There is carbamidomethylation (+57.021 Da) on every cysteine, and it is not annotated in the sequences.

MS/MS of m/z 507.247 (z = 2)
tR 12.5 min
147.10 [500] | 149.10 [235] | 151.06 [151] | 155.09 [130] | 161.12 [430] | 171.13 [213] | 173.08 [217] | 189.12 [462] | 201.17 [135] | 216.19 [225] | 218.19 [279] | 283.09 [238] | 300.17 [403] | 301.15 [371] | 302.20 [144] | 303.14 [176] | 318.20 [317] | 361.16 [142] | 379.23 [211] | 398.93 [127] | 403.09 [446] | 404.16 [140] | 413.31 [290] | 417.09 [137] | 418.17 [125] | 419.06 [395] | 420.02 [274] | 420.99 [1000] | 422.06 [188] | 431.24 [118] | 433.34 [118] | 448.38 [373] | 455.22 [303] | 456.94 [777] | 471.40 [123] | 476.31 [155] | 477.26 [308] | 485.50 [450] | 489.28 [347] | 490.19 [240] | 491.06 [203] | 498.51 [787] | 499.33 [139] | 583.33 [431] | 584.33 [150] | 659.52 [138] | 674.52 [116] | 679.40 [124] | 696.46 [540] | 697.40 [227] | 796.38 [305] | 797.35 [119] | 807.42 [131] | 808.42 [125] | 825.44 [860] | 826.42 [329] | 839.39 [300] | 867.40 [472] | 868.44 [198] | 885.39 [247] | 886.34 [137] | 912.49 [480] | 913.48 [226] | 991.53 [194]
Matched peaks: none
Call: unidentified
Measured neutral mass: 1012.479 Da

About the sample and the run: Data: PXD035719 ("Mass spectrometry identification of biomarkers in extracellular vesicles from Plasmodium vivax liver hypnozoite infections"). The enzyme used for digestion was trypsin. Which instrument and fragmentation? Orbitrap Fusion Lumos and HCD. Fragments were measured at unit resolution, so match them within 0.5 m/z.